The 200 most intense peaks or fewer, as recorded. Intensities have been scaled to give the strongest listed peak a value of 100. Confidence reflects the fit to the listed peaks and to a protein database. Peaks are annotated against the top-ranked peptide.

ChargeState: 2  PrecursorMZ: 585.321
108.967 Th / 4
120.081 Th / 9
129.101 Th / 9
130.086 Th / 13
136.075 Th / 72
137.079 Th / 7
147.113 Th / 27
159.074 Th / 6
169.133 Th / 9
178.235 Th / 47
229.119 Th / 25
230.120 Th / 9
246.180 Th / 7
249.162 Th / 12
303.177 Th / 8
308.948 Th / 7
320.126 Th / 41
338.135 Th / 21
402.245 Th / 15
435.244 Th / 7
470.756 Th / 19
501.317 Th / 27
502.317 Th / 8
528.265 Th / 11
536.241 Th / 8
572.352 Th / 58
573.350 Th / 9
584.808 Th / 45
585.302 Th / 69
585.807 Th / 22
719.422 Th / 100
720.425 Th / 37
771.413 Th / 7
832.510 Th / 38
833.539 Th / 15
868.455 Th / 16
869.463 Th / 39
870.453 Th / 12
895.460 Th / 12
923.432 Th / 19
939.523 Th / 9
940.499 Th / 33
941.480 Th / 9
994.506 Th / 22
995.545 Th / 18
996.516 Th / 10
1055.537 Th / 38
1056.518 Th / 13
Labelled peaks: immonium F at 120.081, immonium Y at 136.075, immonium Y M+1 at 137.079, y3 at 303.177, b3-H2O at 320.126, b3 at 338.135, y4 at 402.245, y5 at 501.317, y5 M+1 at 502.317, y6 at 572.352, y6 M+1 at 573.350, y7 at 719.422, y7 M+1 at 720.425, y8 at 832.510
Proposed peptide: SSYLFAVVAGR
Confidence: 0.99
PTMs: none
Molecular formula: C54H84N14O15
Protein: Uncharacterized protein (I4F81_002967, A0ACC3BR16)
Protein positions: 280-290
Residues whose order the peaks leave open: S1-Y3, A9-R11

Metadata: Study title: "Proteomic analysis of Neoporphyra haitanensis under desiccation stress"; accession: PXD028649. The sample derives from Pyropia haitanensis. Freeze-dried thalli lysed in SDT buffer, acetone-precipitated, trypsin-digested, desalted; peptides fractionated and analysed by nano-LC (Easy-nLC 1200, PepMap C18) MS/MS on an Orbitrap Fusion Lumos; label-free quantification. Peptides were produced with trypsin as the protease. Data were collected with HCD fragmentation on Orbitrap Fusion Lumos.